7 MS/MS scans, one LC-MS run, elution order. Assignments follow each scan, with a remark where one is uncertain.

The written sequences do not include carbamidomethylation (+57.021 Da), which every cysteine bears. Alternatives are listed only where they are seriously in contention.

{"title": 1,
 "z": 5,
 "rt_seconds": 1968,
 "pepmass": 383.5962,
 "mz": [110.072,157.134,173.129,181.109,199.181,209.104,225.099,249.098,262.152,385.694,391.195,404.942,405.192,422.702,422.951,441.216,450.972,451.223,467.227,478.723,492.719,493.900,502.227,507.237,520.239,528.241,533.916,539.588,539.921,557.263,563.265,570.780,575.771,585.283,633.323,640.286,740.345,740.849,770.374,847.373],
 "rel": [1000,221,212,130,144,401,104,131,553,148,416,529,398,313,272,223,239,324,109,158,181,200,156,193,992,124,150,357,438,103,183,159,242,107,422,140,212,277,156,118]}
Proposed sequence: ILAHSIEHN(+0.98)QHIEESR - 0.60 or ILAHSIEHNQ(+0.98)HIEESR - 0.35
The peaks do not settle the modification site.
Matched peaks under the best match: 110.07 imm(H) | 181.11 internal AH-CO | 199.18 a2 | 209.10 internal AH | 225.10 internal HS | 262.15 y2 | 385.69 y6++ | 391.20 y3 | 441.22 y7-NH3++ | 467.23 internal HSIE | 493.90 y12+++ | 502.23 y4-H2O | 507.24 y8++ | 520.24 y4 | 539.59 y13+++ | 539.92 y13+++ isotope | 563.27 y14+++ | 575.77 y9++ | 633.32 y5 | 640.29 y10++ | 740.35 y12++ | 740.85 y12++ isotope | 770.37 y6

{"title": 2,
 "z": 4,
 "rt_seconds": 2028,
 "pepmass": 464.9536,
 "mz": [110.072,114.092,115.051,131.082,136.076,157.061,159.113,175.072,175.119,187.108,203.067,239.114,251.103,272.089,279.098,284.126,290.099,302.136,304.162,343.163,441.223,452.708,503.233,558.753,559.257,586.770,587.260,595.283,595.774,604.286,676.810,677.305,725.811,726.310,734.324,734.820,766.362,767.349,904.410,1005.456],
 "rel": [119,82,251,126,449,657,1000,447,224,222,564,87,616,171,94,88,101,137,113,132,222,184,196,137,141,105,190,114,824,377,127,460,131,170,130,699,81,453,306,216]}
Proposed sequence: SDSVDYGQTHYYHQ(+0.98)R - 0.99
Precursor error: +4.9 ppm | Bond coverage: 12 of 14
Matched peaks: 110.07 imm(H) | 136.08 imm(Y) | 159.11 internal SV-CO | 175.07 a2 | 175.12 y1 | 187.11 internal SV | 203.07 b2 | 239.11 internal TH | 251.10 internal DY-CO | 272.09 b3-H2O | 279.10 internal DY | 284.13 internal DSV-H2O | 290.10 b3 | 302.14 internal DSV | 304.16 y2 | 441.22 y3 | 452.71 y6++ | 503.23 y7++ | 558.75 y8-NH3++ | 559.26 y8-NH3++ isotope | 586.77 y9-H2O++ | 587.26 y4-NH3 | 595.77 y9++ | 604.29 y4 | 677.31 y10++ | 725.81 y11-H2O++ | 726.31 y11-NH3++ | 734.82 y11++ | 767.35 y5 | 904.41 y6 | 1005.46 y7

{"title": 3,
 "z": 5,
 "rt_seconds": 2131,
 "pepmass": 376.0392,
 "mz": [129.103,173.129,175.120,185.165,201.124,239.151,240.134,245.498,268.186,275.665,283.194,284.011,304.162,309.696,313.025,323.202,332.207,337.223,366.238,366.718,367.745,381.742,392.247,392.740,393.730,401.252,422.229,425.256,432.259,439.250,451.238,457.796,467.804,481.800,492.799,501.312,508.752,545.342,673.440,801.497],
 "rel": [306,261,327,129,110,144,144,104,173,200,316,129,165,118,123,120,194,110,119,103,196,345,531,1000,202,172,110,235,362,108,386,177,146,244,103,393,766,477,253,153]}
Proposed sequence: GARHKIVISIQKLKER - 0.99
Precursor error: +3.5 ppm | Bond coverage: 12 of 15
Matched peaks: 173.13 internal IS-CO | 175.12 y1 | 201.12 internal IS | 275.67 b5++ | 304.16 y2 | 323.20 b6-H2O++ | 332.21 b6++ | 337.22 y5++ | 381.74 b7++ | 392.25 y6-H2O++ | 392.74 y6-NH3++ | 401.25 y6++ | 422.23 b4 | 432.26 y3 | 457.80 y7++ | 481.80 b9++ | 492.80 y8-NH3++ | 501.31 y8++ | 545.34 y4 | 673.44 y5 | 801.50 y6

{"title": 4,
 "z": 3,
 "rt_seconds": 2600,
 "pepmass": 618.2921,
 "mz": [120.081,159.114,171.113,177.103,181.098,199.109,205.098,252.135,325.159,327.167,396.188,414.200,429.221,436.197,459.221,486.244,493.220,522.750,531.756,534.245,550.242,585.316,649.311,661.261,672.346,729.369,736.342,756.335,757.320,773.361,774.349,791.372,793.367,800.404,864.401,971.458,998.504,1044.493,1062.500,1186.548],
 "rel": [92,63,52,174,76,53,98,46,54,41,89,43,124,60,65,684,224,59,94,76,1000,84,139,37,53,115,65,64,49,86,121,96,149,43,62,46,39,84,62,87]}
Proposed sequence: GFGQSNSLPTAGSVGGGM(+15.99)GR - 0.90
Precursor error: +0.6 ppm | Bond coverage: 9 of 19
Matched peaks: 120.08 imm(F) | 171.11 internal PT-CO | 177.10 a2 | 181.10 internal PT-H2O | 199.11 internal PT | 205.10 b2 | 325.16 y7++ | 327.17 internal PTAG | 414.20 internal PTAGS | 429.22 y5-CH4SO | 436.20 y4 | 486.24 y6-CH4SO | 493.22 y5 | 522.75 y12-H2O++ | 531.76 y12++ | 550.24 y6 | 585.32 y7-CH4SO | 649.31 y7 | 661.26 b7-NH3 | 672.35 y8-CH4SO | 729.37 y9-CH4SO | 736.34 y8 | 773.36 b8-H2O | 774.35 b8-NH3 | 791.37 b8 | 793.37 y9 | 800.40 y10-CH4SO | 864.40 y10 | 971.46 b10-H2O | 998.50 y12-CH4SO | 1044.49 y12-H2O | 1062.50 y12 | 1186.55 b13-H2O

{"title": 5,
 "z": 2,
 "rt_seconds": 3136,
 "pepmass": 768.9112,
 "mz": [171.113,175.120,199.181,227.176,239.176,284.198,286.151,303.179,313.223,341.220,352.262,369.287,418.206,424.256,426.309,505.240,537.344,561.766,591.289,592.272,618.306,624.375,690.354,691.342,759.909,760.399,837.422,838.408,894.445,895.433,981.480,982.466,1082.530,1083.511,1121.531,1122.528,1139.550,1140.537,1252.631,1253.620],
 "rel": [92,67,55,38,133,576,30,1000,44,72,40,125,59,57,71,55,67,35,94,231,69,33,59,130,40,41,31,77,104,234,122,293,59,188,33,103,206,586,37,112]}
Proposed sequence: LGLLGTSGFVSSN(+0.98)QR - 0.98
Precursor error: +8.8 ppm | Bond coverage: 13 of 14
Matched peaks: 171.11 b2 | 175.12 y1 | 199.18 internal LL-CO | 227.18 internal LL | 284.20 b3 | 286.15 y2-NH3 | 303.18 y2 | 341.22 internal GLLG | 418.21 y3 | 505.24 y4 | 537.34 b6-H2O | 561.77 y11-H2O++ | 592.27 y5 | 618.31 y12-H2O++ | 624.38 b7-H2O | 691.34 y6 | 759.91 prec-H2O++ | 760.40 prec-NH3++ | 838.41 y7 | 895.43 y8 | 982.47 y9 | 1083.51 y10 | 1122.53 y11-H2O | 1140.54 y11 | 1253.62 y12

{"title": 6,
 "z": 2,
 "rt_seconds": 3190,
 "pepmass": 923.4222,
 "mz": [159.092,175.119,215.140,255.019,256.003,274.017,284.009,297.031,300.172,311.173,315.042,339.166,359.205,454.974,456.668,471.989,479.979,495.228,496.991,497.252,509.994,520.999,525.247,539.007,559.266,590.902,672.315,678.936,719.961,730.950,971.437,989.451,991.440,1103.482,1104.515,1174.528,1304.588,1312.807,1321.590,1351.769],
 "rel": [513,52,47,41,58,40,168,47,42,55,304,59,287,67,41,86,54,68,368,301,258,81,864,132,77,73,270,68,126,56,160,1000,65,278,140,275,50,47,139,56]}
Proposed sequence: (-17.03)-QNLWFANPGGSNSMPSR - 0.90
Precursor error: +1.9 ppm | Bond coverage: 7 of 16
Matched peaks: 159.09 imm(W) | 175.12 y1 | 300.17 internal LW | 311.17 a3 | 339.17 b3 | 359.21 y3 | 495.23 y10++ | 497.25 a4 | 525.25 b4 | 559.27 y5-H2O | 672.32 b5 | 971.44 y10-H2O | 989.45 y10 | 1103.48 y11 | 1174.53 y12 | 1321.59 y13

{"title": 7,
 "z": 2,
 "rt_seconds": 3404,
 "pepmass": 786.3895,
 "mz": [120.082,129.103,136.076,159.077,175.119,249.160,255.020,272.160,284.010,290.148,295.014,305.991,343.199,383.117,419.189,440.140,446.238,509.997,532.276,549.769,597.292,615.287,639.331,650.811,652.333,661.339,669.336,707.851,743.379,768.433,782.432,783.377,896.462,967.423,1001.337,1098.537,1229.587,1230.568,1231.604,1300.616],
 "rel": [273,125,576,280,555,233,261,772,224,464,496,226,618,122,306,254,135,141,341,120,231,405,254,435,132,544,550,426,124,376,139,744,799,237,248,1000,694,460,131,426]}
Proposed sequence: SALAMW(+15.99)LNHLEDR - 0.95
Precursor error: +5.2 ppm | Bond coverage: 11 of 12
Matched peaks: 159.08 b2 | 175.12 y1 | 272.16 b3 | 290.15 y2 | 343.20 b4 | 419.19 y3 | 532.28 y4 | 549.77 y8++ | 615.29 y9++ | 650.81 y10++ | 669.34 y5 | 783.38 y6 | 896.46 y7 | 1098.54 y8 | 1229.59 y9 | 1300.62 y10

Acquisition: The biological source of the sample is Homo sapiens. Proteolytic enzyme: trypsin. Precursor fragmentation: HCD.